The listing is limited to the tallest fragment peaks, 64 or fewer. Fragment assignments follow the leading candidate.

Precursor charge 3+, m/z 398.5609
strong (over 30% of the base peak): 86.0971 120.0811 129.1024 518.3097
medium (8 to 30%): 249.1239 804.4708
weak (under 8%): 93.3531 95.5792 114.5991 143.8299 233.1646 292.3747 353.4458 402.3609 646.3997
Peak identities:
ion	m/z
y4	518.3097
y5	646.3997
y7	804.4708
a2	233.1646
immonium L/I	86.0971
immonium F	120.0811
Ranked matches:
1. IFEGTKPVFR 0.90
Modifications: none; Calculated monoisotopic mass: 1192.6604 Da; Precursor error: +0.4 ppm; Bond coverage: 3 of 9; From protein: Glutamyl-tRNA(Gln) amidotransferase subunit E (gatE, A0A060HG15); Observed mass: 1192.661 Da

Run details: Sample: Nitrososphaera viennensis EN76. Sample details: strain: EN76; material: cells; treatment: copper limitation (TETA chelator); time: 13 days; extract: TRIzol protein extract. The proteins underwent trypsin digestion. What were the spectra measured on? Q Exactive Plus. Fragments with a clear isotope pattern were recalculated as singly charged ions.